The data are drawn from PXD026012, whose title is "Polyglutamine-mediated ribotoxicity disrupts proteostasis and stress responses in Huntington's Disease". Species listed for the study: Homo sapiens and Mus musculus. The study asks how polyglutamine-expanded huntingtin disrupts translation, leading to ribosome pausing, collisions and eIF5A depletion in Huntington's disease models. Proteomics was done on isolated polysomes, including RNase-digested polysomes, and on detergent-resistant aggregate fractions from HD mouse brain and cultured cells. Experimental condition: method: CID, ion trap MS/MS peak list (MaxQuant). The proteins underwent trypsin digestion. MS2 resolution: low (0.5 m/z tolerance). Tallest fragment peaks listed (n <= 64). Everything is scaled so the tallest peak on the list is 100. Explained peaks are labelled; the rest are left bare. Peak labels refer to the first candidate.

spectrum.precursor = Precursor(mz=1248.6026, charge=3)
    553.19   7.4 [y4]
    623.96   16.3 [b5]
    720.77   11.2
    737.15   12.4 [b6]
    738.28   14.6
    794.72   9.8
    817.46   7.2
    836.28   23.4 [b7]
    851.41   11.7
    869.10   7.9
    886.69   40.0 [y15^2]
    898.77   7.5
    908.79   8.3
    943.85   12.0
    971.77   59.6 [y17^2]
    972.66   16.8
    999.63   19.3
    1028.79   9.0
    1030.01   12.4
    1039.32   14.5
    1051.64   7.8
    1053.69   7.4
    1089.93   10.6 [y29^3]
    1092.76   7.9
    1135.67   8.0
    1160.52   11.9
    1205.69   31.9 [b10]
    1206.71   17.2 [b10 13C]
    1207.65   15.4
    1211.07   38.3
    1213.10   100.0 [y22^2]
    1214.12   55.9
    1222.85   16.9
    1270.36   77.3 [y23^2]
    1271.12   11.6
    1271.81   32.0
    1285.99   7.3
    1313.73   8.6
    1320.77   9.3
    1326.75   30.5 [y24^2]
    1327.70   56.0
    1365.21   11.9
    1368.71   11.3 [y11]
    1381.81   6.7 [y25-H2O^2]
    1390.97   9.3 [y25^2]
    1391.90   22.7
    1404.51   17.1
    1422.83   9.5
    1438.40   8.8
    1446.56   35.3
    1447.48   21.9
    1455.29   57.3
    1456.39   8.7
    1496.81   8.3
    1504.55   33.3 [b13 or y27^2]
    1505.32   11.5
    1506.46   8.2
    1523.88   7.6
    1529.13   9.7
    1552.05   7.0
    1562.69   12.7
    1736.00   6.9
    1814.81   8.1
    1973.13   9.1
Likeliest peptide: [Carbamyl]-AC[Carbamidomethyl]SDFLVQQLDPSNAIGIANFAEQIGC[Carbamidomethyl]VELHQR
Probability correct: 40%
Lower-ranked matches: none
Neutral mass: 3742.786 Da